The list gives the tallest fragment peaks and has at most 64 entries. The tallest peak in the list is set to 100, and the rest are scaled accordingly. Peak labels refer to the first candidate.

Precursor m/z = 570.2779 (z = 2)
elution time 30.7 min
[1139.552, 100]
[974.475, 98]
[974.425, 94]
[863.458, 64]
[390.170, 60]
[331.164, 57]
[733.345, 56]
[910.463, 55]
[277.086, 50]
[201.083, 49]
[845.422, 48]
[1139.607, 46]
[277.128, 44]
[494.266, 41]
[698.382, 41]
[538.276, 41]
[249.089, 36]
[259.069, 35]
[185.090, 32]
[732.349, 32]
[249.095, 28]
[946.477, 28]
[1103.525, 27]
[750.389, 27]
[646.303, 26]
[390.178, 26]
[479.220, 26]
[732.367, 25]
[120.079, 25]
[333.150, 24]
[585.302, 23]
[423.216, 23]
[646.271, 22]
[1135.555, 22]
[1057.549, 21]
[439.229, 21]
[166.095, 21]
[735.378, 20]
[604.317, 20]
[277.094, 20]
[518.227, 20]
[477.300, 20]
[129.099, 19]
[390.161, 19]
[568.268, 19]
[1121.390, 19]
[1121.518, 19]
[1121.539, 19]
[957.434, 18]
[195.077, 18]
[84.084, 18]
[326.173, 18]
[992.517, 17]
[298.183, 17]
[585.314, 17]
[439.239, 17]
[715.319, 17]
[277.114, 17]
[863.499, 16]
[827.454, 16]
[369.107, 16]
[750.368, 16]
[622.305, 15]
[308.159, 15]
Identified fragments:
494.27	y_4
750.37	y_6 +QQ
863.46	y_7 +L
992.52	y_8 +E
277.09	b_2 +M[Oxidation]E
390.17	b_3 +L
518.23	b_4 +Q
845.42	b_7 +QKA
423.22	b_7++
974.48	b_8 +E
277.11	y_2-H2O
604.32	y_5-H2O
732.37	y_6-H2O
733.35	y_6-NH3
326.17	b_3-CH4SO
910.46	b_8-CH4SO
957.43	b_8-NH3
479.22	b_8-NH3++
249.09	a_2
538.28	precursor-CH4SO++
120.08	imm. F
Proposed peptides:
#1 M[Oxidation]ELQQKAEF, probability 0.99
PTMs: oxidation on M1
Formula: C49H78N12O17S
Mass error: +7.4 ppm
Intensity explained: 39%
Source protein: Centromere protein F (CENPF, P49454)
Precursor neutral mass: 1138.541 Da

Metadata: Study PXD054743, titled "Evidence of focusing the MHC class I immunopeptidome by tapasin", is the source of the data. Sample origin: Homo sapiens. The sample: strain: LCL 721.220; material: B-lymphoblast cell line; genotype: HLA-B*44:05 with tapasin; extract: MHC class I immunoaffinity purified peptides, acid eluted; fraction: 4. The analysis was done without digesting the sample with a protease. Instrument of acquisition: TripleTOF 5600.